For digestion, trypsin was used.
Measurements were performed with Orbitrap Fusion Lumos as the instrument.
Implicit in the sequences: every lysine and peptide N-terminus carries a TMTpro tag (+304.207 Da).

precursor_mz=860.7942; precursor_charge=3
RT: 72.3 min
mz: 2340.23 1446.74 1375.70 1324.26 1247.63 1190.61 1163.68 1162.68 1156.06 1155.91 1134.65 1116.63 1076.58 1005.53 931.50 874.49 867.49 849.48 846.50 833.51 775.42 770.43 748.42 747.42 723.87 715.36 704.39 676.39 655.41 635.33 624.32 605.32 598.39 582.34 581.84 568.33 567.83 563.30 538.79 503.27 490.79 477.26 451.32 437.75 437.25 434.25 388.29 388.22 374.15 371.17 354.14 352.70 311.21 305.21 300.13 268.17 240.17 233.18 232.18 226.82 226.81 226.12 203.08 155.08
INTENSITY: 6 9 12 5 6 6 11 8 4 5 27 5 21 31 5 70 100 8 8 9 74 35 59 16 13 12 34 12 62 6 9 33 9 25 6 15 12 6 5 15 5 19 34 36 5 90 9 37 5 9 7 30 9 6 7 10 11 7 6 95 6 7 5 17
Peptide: GDQVAVMANGQAPGLPN(deam)GFK
Reliability: high, 99%
Theoretical neutral mass: 2579.3663 Da
Explained intensity: 60%
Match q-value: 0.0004
Observed mass: 2579.361 Da
Order not shown by the fragments: G1-D2, P13-G14
Ion assignments:
ion	m/z
internal PG	155.08
internal MA	203.08
internal APG	226.12
internal PGL	268.17
internal NGQ	300.13
cleaved tag	305.21
internal ANGQ	371.17
internal MANG	374.15
y5^2	434.25
y1	451.32
b2	477.26
y6^2	490.79
y8^2	567.83
y8^2 M+1	568.33
y2	598.39
b3	605.32
y3	655.41
b4	704.39
y4	770.43
b5	775.42
a6	846.50
y5	867.49
b6	874.49
b7	1005.53
b8	1076.58
y8	1134.65
b9	1190.61
b10	1247.63
b11	1375.70
b12	1446.74